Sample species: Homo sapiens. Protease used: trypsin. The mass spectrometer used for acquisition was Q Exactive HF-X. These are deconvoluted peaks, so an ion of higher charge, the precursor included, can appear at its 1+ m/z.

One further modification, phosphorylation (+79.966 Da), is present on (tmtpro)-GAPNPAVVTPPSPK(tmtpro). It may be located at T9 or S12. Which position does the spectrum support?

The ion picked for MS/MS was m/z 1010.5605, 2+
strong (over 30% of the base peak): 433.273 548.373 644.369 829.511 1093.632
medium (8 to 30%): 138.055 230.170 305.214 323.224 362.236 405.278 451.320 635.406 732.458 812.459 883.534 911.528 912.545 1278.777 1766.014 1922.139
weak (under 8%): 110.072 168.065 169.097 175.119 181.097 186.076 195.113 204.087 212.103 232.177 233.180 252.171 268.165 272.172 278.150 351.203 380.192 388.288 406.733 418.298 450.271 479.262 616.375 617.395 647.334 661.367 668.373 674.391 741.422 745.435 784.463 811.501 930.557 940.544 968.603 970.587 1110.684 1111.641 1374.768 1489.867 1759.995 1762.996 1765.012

The site is T9, that is, (tmtpro)-GAPNPAVVT(ph)PPSPK(tmtpro). Putting the modification on T9 matches y3+ at 635.406, y4+ at 732.458 and y5+ at 829.511; putting it on S12 does not.

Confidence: very strong, 99%
Interpreted peaks:
internal AP	169.10
internal PP	195.11
internal PN	212.10
internal PAV	268.17
cleaved tag	305.21
b1+	362.24
internal APNP	380.19
a2+	405.28
b2+	433.27
y1+	451.32
internal PNPAV	479.26
y2+	548.37
a4+	616.38
y3-H2O+	617.40
y3+	635.41
b4+	644.37
y4+	732.46
b5+	741.42
y12-H3PO4++	745.44
a6+	784.46
y5-H2O+	811.50
b6+	812.46
y5+	829.51
a7+	883.53
b7+	911.53
y6-H3PO4+	912.55
b9-H3PO4+	1093.63
y8-H3PO4+	1110.68
y10-H3PO4+	1278.78
b12-H3PO4+	1374.77
y12-H3PO4+	1489.87